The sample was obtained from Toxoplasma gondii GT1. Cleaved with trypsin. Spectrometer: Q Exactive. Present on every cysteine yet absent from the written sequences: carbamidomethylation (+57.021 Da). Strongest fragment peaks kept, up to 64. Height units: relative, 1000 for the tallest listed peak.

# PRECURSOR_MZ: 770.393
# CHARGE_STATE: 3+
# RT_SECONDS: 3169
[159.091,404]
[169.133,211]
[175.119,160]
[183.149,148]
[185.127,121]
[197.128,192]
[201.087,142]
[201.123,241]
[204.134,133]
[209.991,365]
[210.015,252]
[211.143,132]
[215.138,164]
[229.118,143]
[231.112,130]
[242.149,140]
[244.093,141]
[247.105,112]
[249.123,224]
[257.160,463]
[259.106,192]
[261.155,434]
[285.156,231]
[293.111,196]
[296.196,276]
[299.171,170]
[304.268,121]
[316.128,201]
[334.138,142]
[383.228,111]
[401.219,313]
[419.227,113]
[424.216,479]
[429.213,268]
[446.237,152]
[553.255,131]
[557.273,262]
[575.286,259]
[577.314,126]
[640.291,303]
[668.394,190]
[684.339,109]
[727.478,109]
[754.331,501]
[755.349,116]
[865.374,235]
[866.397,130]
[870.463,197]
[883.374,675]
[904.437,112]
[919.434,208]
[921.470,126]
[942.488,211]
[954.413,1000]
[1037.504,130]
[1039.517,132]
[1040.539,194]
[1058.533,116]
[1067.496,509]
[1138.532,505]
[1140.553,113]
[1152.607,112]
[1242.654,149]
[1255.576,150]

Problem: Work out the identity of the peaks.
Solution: 204.134 [y2 +GK]; 261.155 [y3 +G]; 424.216 [y4 +Y]; 553.255 [y5 +E]; 640.291 [y6 +S]; 754.331 [y7 +N]; 883.374 [y8 +E]; 954.413 [y9 +A]; 1067.496 [y10 +L]; 1138.532 [y11 +A]; 334.138 [b3 +EFG]; 575.286 [b5 +LQ]; 870.463 [b8 +PVV]; 1058.533 [b10 +ST]; 1242.654 [b12 +LA]; 865.374 [y8-H2O]; 259.106 [b2-H2O]; 316.128 [b3-H2O]; 429.213 [b4-H2O]; 557.273 [b5-H2O]; 1040.539 [b10-H2O]; 249.123 [a2]; 169.133 [int(PV-CO)]; 185.127 [int(LA)]; 197.128 [int(PV)]; 201.087 [int(AE)]; 215.138 [int(TL)]; 242.149 [int(LQ)]; 244.093 [int(EN)]; 293.111 [int(EY)]; 296.196 [int(PVV)]; 299.171 [int(GLQ)]; 383.228 [int(PVVS)]; 446.237 [int(FGLQ)]

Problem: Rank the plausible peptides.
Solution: EFGLQPVVSTLALAENSEYGGK
Posterior probability: 99%

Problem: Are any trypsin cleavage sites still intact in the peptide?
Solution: None were missed.

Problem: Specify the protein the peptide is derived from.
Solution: phenylalanine--tRNA ligase (TGGT1_234505, A0A125YPN5), residues 20 to 41.

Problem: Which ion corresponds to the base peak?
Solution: The annotation at m/z 954.413 is y9, which stands for the last 9 residues (AENSEYGGK), charge 1+.